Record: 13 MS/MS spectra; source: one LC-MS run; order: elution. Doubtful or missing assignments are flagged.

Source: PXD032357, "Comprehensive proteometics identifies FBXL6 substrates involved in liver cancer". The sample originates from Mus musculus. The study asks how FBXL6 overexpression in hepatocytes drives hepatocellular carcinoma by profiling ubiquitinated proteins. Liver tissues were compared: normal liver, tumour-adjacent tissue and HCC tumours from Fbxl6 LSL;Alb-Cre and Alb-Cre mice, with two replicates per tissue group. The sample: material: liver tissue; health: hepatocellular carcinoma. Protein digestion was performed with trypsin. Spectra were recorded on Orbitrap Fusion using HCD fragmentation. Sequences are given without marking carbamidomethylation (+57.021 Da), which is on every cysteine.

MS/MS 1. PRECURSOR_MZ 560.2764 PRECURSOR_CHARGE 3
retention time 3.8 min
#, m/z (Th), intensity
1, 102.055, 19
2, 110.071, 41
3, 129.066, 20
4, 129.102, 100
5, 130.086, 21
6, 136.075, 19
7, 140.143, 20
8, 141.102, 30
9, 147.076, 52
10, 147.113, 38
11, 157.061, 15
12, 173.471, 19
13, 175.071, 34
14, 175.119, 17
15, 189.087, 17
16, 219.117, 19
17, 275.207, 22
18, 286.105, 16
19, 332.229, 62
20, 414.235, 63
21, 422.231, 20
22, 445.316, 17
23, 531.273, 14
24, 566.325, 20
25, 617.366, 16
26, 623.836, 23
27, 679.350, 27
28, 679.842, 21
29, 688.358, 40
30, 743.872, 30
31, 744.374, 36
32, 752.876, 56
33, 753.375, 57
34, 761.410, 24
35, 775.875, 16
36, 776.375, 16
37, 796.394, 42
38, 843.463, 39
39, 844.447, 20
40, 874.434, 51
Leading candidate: SSEEDK(+114.04)KEEEVKK
Assignment confidence: favoured
Could also be: SSEEDKK(+114.04)EEEVKK - outside chance
From protein: General vesicular transport factor p115 (Uso1, Q9Z1Z0)
Organism: Mus musculus
Neutral mass: 1677.807 Da
Marked peaks, taking the likeliest candidate: immonium E 102.055, y1-H2O 129.102, y1-NH3 130.086, a2 147.076, y1 147.113, b2-H2O 157.061, b2 175.071, y2 275.207, b3-H2O 286.105, y8++ 566.325, y9++ 623.836, y10-H2O++ 679.350, y10-NH3++ 679.842, y10++ 688.358, y11-H2O++ 743.872, y6-NH3 744.374, y11++ 752.876, y11++ M+1 753.375, y6 761.410, y12++ 796.394

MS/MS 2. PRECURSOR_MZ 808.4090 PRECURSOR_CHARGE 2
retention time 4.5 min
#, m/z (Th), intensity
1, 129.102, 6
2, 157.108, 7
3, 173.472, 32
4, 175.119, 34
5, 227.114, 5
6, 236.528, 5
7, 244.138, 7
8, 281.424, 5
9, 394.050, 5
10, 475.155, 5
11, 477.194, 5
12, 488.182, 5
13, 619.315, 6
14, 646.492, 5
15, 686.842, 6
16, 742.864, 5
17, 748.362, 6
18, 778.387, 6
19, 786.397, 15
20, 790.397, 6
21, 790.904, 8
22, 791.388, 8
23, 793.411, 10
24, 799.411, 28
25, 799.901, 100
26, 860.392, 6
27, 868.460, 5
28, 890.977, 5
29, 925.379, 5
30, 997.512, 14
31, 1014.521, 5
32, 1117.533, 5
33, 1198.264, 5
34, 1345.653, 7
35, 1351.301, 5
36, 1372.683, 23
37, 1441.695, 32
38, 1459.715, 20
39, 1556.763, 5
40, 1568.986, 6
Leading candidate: RSPGTGAGLAEK(+114.04)SDR
Assignment confidence: probable
Intensity explained: 62%
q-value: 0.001
From protein: Gap junction beta-1 protein (Gjb1, P28230)
Organism: Mus musculus
Neutral mass: 1614.803 Da
Marked peaks: y1-H2O 157.108, y1 175.119, b2-NH3 227.114, b2 244.138, y4 619.315, y13++ 686.842, y5 748.362, precursor-H2O++ 799.411, precursor-NH3++ 799.901, b10 868.460, b11 997.512, y13 1372.683, b14 1441.695, y14 1459.715

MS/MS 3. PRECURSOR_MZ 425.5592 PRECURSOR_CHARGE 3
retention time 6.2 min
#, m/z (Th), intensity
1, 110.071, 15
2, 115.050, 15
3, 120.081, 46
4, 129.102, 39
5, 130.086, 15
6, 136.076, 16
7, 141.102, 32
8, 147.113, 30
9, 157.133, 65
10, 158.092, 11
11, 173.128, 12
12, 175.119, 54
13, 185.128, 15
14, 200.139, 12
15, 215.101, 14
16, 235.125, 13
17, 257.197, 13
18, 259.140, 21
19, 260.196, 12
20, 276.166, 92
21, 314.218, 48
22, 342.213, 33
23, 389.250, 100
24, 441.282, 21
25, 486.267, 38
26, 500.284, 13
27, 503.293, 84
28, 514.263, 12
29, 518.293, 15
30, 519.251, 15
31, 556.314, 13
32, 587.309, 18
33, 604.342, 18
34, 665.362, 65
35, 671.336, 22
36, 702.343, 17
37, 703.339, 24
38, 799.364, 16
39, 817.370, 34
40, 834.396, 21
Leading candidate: K(+114.04)VVDDTNITR
Assignment confidence: probable
Intensity explained: 56%
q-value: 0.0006
From protein: Keratin, type I cytoskeletal 18 (Krt18, P05784)
Organism: Mus musculus
Neutral mass: 1273.656 Da
Marked peaks: y1-NH3 158.092, y1 175.119, VD internal 215.101, y2-NH3 259.140, y2 276.166, a2 314.218, b2 342.213, y3 389.250, b3 441.282, y4-NH3 486.267, y4 503.293, b4 556.314, y5-NH3 587.309, y5 604.342, b5 671.336, y6-NH3 702.343, y7-NH3 817.370, y7 834.396

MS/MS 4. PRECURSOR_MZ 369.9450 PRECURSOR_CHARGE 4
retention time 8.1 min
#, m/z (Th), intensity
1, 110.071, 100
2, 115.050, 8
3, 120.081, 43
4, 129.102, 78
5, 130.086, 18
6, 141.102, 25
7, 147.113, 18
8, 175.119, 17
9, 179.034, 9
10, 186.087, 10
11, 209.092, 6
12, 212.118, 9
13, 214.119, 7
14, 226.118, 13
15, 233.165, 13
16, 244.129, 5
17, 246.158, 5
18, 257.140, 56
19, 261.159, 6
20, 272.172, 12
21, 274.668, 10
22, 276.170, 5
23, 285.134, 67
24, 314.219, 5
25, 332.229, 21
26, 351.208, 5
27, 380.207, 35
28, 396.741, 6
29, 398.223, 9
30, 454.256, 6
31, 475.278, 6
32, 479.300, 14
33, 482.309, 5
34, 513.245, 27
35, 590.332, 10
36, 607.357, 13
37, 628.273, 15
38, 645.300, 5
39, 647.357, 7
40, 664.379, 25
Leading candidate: HFLDDK(+114.04)GQFKK
Assignment confidence: probable
Could also be: HFLDDKGQFK(+114.04)K - outside chance
Intensity explained: 68%
Neutral mass: 1475.751 Da
Marked peaks, taking the likeliest candidate: immonium H 110.071, immonium F 120.081, y1-H2O 129.102, y1-NH3 130.086, y1 147.113, GQ internal 186.087, FL-CO internal 233.165, a2 257.140, FL internal 261.159, FK internal 276.170, b2 285.134, b3-H2O 380.207, b4 513.245, y5-NH3 590.332, y5 607.357, b5 628.273

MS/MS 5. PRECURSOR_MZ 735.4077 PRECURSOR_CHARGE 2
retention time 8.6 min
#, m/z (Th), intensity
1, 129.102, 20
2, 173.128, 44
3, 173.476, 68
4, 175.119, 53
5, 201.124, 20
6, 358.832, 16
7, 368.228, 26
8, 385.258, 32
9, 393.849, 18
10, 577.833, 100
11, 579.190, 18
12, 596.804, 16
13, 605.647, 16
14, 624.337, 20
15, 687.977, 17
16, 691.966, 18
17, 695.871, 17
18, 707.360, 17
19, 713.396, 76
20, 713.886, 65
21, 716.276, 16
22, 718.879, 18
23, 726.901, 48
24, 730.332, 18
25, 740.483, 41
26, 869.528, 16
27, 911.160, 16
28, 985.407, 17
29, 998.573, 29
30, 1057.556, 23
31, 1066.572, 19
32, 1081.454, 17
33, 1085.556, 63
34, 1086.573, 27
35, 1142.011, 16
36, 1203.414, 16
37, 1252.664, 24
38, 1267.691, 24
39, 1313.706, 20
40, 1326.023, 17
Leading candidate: TVDREELK(+114.04)PIR
Assignment confidence: secure
Intensity explained: 44%
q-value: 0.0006
From protein: Carnitine O-palmitoyltransferase 1, liver isoform (Cpt1a, P97742)
Organism: Mus musculus
Neutral mass: 1468.801 Da
Marked peaks: a2 173.128, y1 175.119, b2 201.124, y3-NH3 368.228, y3 385.258, y8++ 577.833, precursor-NH3++ 726.901, b6 730.332, y5 740.483, y6 869.528, y7 998.573, b8 1085.556, y9-NH3 1252.664

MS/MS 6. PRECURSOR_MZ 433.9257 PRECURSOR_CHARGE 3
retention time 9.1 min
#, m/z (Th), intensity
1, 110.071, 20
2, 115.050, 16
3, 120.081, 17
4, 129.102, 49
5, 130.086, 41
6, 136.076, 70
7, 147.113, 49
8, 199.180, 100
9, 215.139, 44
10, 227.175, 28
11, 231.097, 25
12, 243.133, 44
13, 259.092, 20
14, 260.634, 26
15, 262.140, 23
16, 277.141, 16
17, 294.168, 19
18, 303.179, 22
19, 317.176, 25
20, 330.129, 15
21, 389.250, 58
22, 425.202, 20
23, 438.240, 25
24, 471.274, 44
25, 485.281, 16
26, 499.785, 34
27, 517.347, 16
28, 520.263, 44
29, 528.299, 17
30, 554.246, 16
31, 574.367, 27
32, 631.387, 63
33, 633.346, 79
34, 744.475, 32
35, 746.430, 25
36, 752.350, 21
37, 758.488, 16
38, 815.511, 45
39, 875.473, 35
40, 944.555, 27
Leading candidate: LLDQEAKLK(+114.04)K
Assignment confidence: probable
Intensity explained: 29%
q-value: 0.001
From protein: Golgin subfamily A member 4 (Golga4, Q91VW5)
Organism: Mus musculus
Neutral mass: 1298.755 Da
Marked peaks: y1-H2O 129.102, y1-NH3 130.086, y1 147.113, a2 199.180, b2 227.175, y2 389.250, y7-NH3++ 471.274, y8-H2O++ 528.299

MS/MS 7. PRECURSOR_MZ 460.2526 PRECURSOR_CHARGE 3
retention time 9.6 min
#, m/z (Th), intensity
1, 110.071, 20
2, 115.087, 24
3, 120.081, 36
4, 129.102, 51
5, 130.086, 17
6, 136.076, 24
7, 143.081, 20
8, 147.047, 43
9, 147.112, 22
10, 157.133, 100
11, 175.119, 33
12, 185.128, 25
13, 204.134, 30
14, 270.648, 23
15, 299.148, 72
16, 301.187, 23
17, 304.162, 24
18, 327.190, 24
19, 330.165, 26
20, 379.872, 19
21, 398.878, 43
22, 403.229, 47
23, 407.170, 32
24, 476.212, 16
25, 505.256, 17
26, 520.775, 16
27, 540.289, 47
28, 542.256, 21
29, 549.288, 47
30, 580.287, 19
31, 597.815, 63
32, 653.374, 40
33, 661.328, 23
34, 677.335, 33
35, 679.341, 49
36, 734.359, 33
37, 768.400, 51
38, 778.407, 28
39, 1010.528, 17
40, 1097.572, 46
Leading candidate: ALPSK(+114.04)DLHVER
Assignment confidence: secure
Intensity explained: 50%
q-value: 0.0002
From protein: Gap junction alpha-4 protein (Gja4, P28235)
Organism: Mus musculus
Neutral mass: 1377.736 Da
Marked peaks: immonium H 110.071, a2 157.133, y1 175.119, b2 185.128, y4++ 270.648, y2 304.162, y5++ 327.190, y9+++ 398.878, y3 403.229, y4 540.289, PSK(+114.04)D internal 542.256, y8++ 549.288, y9++ 597.815, y5 653.374, y6 768.400, y7 1010.528, y8 1097.572

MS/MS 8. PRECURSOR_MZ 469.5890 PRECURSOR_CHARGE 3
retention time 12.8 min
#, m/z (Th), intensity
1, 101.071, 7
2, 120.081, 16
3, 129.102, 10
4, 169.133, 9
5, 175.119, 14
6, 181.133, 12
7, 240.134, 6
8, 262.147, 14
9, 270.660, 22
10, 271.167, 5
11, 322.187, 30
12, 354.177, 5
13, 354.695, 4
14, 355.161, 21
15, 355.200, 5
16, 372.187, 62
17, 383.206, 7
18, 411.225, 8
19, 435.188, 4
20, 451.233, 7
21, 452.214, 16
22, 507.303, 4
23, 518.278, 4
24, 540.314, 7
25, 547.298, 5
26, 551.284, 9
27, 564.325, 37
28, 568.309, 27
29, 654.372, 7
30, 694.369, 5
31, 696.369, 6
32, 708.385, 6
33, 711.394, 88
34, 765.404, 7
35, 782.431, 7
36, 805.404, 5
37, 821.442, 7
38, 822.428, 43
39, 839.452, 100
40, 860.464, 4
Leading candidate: KENPVQFK(+114.04)FR
Assignment confidence: secure
Intensity explained: 77%
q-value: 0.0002
From protein: Ezrin (Ezr, P26040)
Organism: Mus musculus
Neutral mass: 1405.745 Da
Marked peaks: immonium Q 101.071, immonium F 120.081, y1 175.119, b2-H2O 240.134, y2 322.187, b3-H2O 354.177, b3-NH3 355.161, b3 372.187, b4-H2O 451.233, b4-NH3 452.214, a5 540.314, y3-NH3 547.298, b5-NH3 551.284, y3 564.325, b5 568.309, y4-NH3 694.369, b6 696.369, y4 711.394, y5-NH3 822.428, y5 839.452

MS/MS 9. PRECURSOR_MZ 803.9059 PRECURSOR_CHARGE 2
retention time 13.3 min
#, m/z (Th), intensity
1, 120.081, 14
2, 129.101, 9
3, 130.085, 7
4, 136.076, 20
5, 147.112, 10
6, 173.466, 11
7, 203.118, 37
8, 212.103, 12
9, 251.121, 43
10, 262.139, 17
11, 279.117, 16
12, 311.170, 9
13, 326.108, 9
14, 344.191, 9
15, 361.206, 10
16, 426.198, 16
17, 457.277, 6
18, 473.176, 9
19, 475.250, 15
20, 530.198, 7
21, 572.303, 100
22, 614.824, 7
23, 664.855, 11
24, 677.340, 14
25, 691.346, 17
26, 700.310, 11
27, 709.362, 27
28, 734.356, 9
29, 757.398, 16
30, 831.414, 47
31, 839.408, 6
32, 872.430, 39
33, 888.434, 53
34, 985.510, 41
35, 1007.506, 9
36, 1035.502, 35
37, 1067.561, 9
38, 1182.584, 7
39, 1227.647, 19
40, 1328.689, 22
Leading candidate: FMTK(+114.04)IYHPNVDK
Assignment confidence: secure
Intensity explained: 68%
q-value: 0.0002
From protein: Ubiquitin-conjugating enzyme E2 N (Ube2n, P61089)
Organism: Mus musculus
Neutral mass: 1605.797 Da
Marked peaks: immonium F 120.081, y1-H2O 129.101, y1-NH3 130.085, immonium Y 136.076, y1 147.112, PN internal 212.103, a2 251.121, y2 262.139, b2 279.117, PNV internal 311.170, TK(+114.04) internal 344.191, y3 361.206, PNVD internal 426.198, TK(+114.04)I internal 457.277, y4 475.250, y5 572.303, y10++ 664.855, y6-H2O 691.346, y6 709.362, y7 872.430, y8 985.510, a7 1007.506, b7 1035.502, y9 1227.647, y10 1328.689

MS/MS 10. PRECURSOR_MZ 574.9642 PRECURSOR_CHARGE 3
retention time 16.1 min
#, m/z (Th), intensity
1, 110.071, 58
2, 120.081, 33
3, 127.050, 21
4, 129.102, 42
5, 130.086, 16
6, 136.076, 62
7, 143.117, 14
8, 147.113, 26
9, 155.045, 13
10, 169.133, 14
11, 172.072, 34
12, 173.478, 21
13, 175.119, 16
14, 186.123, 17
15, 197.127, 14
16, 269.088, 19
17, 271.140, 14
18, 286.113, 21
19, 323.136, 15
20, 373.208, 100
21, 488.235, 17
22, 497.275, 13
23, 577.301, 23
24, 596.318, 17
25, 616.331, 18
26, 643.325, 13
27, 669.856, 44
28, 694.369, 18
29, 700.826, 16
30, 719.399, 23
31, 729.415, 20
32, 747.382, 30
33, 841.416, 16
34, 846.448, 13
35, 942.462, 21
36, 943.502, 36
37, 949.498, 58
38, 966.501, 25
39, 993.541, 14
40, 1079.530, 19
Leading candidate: GNNVFK(+114.04)GYLKDPEK
Assignment confidence: secure
Intensity explained: 53%
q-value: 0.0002
From protein: Long-chain-fatty-acid--CoA ligase 5 (Acsl5, Q8JZR0)
Organism: Mus musculus
Neutral mass: 1721.871 Da
Marked peaks: immonium F 120.081, y1-H2O 129.102, y1-NH3 130.086, immonium Y 136.076, y1 147.113, b2-NH3 155.045, b2 172.072, b3-NH3 269.088, b3 286.113, y3 373.208, y4 488.235, y9++ 596.318, y5 616.331, y10++ 669.856, y6 729.415, y8 949.498

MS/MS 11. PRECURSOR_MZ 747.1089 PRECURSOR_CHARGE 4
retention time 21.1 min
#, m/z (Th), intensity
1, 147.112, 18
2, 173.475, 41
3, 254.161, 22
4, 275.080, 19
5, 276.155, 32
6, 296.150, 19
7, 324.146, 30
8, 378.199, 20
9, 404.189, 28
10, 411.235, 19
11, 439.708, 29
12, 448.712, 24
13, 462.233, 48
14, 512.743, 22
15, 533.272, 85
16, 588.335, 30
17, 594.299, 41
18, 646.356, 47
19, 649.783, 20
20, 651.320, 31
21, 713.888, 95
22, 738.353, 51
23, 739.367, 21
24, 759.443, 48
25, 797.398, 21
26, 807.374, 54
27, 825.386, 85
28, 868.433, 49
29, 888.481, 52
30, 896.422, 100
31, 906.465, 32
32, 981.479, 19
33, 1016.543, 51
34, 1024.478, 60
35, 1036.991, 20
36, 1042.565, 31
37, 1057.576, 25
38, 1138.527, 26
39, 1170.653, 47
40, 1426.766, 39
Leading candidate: RPPQDGSSAQNCSSSPAK(+114.04)QELIAWEK
Assignment confidence: secure
Intensity explained: 76%
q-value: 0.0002
From protein: Sodium- and chloride-dependent betaine transporter (Slc6a12, P31651)
Organism: Mus musculus
Neutral mass: 2984.406 Da
Marked peaks: y1 147.112, b2 254.161, NC internal 275.080, y2 276.155, b8-H2O++ 404.189, PAK(+114.04) internal 411.235, b9-H2O++ 439.708, b9++ 448.712, y3 462.233, b10++ 512.743, y4 533.272, b5 594.299, y5 646.356, b12++ 649.783, b6 651.320, y11++ 713.888, b7 738.353, y6 759.443, b8-H2O 807.374, b8 825.386, y7 888.481, b9 896.422, y16++ 981.479, y8 1016.543, b10 1024.478, y17-NH3++ 1036.991, b11 1138.527, y11 1426.766

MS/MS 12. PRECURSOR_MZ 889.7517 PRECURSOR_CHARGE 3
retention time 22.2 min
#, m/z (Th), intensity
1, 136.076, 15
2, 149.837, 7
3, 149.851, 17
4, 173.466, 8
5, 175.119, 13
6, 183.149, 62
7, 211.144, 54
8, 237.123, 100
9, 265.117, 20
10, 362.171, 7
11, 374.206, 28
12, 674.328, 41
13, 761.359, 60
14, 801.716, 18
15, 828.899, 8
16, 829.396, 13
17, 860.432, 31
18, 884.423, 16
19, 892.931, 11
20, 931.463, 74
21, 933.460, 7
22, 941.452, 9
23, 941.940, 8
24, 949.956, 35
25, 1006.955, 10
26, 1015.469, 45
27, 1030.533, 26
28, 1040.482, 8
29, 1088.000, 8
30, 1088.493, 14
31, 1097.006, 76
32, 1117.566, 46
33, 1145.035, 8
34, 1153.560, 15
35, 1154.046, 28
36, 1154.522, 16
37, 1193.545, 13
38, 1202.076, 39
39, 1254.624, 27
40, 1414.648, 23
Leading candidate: TYPLYMNQK(+114.04)CHSVAVSPCIER
Assignment confidence: secure
Intensity explained: 88%
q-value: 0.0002
From protein: N-myc-interactor (Nmi, O35309)
Organism: Mus musculus
Neutral mass: 2666.233 Da
Marked peaks: immonium Y 136.076, y1 175.119, PL-CO internal 183.149, PL internal 211.144, a2 237.123, b2 265.117, b3 362.171, YPL internal 374.206, y5 674.328, y6 761.359, y19+++ 801.716, y13++ 828.899, y13++ M+1 829.396, y7 860.432, y14-NH3++ 884.423, y14++ 892.931, y8 931.463, y15++ 949.956, y16-NH3++ 1006.955, y16++ 1015.469, y9 1030.533, y17-H2O++ 1088.000, y17-NH3++ 1088.493, y17++ 1097.006, y10 1117.566, y18-NH3++ 1145.035, y19-NH3++ 1193.545, y19++ 1202.076, y11 1254.624, y12 1414.648

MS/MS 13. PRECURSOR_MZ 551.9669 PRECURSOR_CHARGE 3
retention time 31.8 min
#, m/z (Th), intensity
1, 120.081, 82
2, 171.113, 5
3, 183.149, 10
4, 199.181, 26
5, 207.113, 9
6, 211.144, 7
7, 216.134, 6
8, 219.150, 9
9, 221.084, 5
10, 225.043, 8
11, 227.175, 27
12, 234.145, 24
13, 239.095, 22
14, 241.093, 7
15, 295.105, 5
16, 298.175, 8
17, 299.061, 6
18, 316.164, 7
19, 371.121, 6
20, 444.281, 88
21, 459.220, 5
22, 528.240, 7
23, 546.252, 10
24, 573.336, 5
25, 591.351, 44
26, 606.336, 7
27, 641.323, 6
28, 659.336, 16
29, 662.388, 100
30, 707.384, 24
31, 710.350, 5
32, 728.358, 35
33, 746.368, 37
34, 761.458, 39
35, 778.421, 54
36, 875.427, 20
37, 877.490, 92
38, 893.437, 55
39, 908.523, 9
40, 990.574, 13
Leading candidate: K(+114.04)SESLSFVAFPISK
Assignment confidence: secure
Intensity explained: 66%
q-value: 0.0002
From protein: T-cell immunoglobulin and mucin domain-containing protein 2 (Timd2, Q8R183)
Organism: Mus musculus
Neutral mass: 1652.879 Da
Marked peaks: immonium F 120.081, VA internal 171.113, PI-CO internal 183.149, PI internal 211.144, y2-H2O 216.134, y2 234.145, PIS internal 298.175, AFP internal 316.164, y4 444.281, b3 459.220, b4-H2O 528.240, b4 546.252, y5-H2O 573.336, y5 591.351, b5-H2O 641.323, b5 659.336, y6 662.388, b6-H2O 728.358, b6 746.368, y7 761.458, b7-H2O 875.427, b7 893.437, y8 908.523
Another precursor seems to contribute: ILVATNLFGR/2 at m/z 552.33, with b2 227.175, y5 606.336, y6 707.384, y7 778.421, y8 877.490, y9 990.574